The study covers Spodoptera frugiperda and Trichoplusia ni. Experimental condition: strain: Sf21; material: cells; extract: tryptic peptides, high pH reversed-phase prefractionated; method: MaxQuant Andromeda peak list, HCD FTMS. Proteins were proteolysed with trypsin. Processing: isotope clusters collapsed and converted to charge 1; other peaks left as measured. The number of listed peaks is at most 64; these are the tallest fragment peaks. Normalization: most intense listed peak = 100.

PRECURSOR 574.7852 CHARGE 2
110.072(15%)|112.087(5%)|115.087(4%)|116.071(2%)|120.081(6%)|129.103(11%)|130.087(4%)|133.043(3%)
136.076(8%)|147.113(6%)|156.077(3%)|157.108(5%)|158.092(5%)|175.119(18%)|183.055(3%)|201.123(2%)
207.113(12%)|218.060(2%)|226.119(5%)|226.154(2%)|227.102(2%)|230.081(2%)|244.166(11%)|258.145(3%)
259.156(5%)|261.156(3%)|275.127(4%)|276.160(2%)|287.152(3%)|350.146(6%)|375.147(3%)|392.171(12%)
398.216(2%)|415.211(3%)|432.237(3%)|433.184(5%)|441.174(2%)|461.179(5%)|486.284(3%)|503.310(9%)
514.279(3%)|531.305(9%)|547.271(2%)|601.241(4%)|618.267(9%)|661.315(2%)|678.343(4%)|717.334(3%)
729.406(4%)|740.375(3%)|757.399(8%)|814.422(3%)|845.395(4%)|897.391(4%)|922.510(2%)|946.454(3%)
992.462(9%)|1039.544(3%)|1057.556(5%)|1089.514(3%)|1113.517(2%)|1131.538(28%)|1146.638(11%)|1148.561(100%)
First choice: RFQVPEGC[Carbamidomethyl]R
Reliability: almost certain
Modifications: carbamidomethylation on C8; Calculated mass: 1147.5557 Da; Mass error: +0.2 ppm; Matched intensity: 53%; Source protein: Heat shock protein (SFRICE036162.2, A0A2H1WQE6); Protein's organism: Spodoptera frugiperda; Precursor neutral mass: 1147.556 Da
Explained peaks:
110.072(15%) [n/a]|112.087(5%) [imm. R-NH3]|115.087(4%) [n/a]|116.071(2%) [n/a]|120.081(6%) [imm. F]|129.103(11%) [n/a]|130.087(4%) [n/a]|133.043(3%) [imm. C(cam)]
136.076(8%) [n/a]|147.113(6%) [n/a]|156.077(3%) [n/a]|157.108(5%) [y1-H2O]|158.092(5%) [y1-NH3]|175.119(18%) [y1]|183.055(3%) [n/a]|201.123(2%) [n/a]
207.113(12%) [n/a]|218.060(2%) [n/a]|226.119(5%) [n/a]|226.154(2%) [n/a]|227.102(2%) [n/a]|230.081(2%) [n/a]|244.166(11%) [n/a]|258.145(3%) [n/a]
259.156(5%) [n/a]|261.156(3%) [n/a]|275.127(4%) [n/a]|276.160(2%) [n/a]|287.152(3%) [b2-NH3]|350.146(6%) [n/a]|375.147(3%) [y3-NH3]|392.171(12%) [y3]
398.216(2%) [n/a]|415.211(3%) [b3-NH3]|432.237(3%) [b3]|433.184(5%) [n/a]|441.174(2%) [n/a]|461.179(5%) [n/a]|486.284(3%) [n/a]|503.310(9%) [a4]
514.279(3%) [b4-NH3]|531.305(9%) [b4]|547.271(2%) [n/a]|601.241(4%) [y5-NH3]|618.267(9%) [y5]|661.315(2%) [n/a]|678.343(4%) [n/a]|717.334(3%) [y6]
729.406(4%) [a6]|740.375(3%) [b6-NH3]|757.399(8%) [b6]|814.422(3%) [b7]|845.395(4%) [y7]|897.391(4%) [n/a]|922.510(2%) [n/a]|946.454(3%) [n/a]
992.462(9%) [y8]|1039.544(3%) [n/a]|1057.556(5%) [n/a]|1089.514(3%) [n/a]|1113.517(2%) [n/a]|1131.538(28%) [n/a]|1146.638(11%) [n/a]|1148.561(100%) [parent]